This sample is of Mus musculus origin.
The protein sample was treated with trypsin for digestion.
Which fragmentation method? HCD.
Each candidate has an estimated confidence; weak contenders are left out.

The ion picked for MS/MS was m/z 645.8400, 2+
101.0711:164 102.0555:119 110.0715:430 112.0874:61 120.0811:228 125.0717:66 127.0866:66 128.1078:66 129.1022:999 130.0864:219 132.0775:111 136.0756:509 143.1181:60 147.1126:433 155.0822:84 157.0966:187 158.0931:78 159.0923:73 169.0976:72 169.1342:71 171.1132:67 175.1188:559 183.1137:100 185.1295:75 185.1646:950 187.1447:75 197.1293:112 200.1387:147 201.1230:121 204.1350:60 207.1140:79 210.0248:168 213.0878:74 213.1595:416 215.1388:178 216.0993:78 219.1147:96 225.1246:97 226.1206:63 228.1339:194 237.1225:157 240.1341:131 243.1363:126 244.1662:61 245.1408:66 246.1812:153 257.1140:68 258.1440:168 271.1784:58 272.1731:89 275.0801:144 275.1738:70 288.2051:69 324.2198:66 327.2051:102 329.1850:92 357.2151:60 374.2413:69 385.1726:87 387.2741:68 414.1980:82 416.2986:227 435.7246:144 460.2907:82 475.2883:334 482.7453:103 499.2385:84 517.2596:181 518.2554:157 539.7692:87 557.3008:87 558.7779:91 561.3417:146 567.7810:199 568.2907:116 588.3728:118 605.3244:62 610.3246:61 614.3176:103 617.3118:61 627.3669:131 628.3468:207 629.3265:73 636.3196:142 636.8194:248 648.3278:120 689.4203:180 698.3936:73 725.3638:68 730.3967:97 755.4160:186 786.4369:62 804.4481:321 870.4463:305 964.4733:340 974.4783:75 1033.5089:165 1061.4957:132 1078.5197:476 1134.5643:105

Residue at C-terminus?
K, that is, lysine.

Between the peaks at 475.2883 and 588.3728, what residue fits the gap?
The peaks are 113.0845 apart, matching leucine or isoleucine (L/I) with residue mass 113.0841.

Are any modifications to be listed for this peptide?
Yes, it bears carbamidomethylation on C4.

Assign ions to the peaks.
101.07  imm(Q)
129.10  y1-H2O
130.09  y1-NH3
147.11  y1
185.16  a2
213.16  b2
246.18  y2
327.21  b3
329.19  int(TQV)
357.22  y3-NH3
374.24  y3
475.29  y4
482.75  y8^2
539.77  y9^2
588.37  y5
689.42  y6
786.44  y7-H2O
804.45  y7
964.47  y8
1061.50  y9-NH3
1078.52  y9

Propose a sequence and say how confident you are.
VLNC[+57.0215]DTITQVK (confidence 99%)

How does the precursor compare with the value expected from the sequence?
With a calculated m/z of 645.8397, the error comes to +0.4 ppm.

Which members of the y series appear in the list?
y1, y2, y3, y4, y5, y6, y7, y8 and y9.